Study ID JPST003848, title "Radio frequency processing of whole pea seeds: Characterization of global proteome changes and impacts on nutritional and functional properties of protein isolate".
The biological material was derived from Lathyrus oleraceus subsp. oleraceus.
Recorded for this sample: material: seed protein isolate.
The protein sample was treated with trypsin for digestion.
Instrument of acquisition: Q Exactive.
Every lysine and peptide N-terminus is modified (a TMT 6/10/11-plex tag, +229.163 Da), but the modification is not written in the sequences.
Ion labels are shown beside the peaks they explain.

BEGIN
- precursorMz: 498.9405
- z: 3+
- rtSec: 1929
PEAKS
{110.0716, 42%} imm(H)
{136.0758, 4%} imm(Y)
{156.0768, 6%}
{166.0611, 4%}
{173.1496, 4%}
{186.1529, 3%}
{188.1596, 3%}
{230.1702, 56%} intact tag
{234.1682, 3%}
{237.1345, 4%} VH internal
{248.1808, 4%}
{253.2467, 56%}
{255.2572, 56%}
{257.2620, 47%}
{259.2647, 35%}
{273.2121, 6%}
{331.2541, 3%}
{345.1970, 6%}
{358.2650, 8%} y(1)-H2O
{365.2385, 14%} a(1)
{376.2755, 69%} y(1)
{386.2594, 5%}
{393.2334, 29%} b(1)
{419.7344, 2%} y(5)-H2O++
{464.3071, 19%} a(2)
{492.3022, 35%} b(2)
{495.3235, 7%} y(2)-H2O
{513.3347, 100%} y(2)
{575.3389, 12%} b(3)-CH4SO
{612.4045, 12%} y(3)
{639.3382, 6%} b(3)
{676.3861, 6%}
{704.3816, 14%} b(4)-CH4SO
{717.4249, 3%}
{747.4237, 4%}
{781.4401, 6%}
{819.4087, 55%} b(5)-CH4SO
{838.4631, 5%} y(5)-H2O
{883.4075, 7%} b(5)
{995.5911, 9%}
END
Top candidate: YVM(+15.99)EDVHK (99%)
Mods: oxidation on M3; Calculated monoisotopic mass: 1493.7954 Da; Precursor mass error: +2.9 ppm; Protein: dihydroxy-acid dehydratase (KIW84_014941, A0A9D5BNY2); Organism: Pisum sativum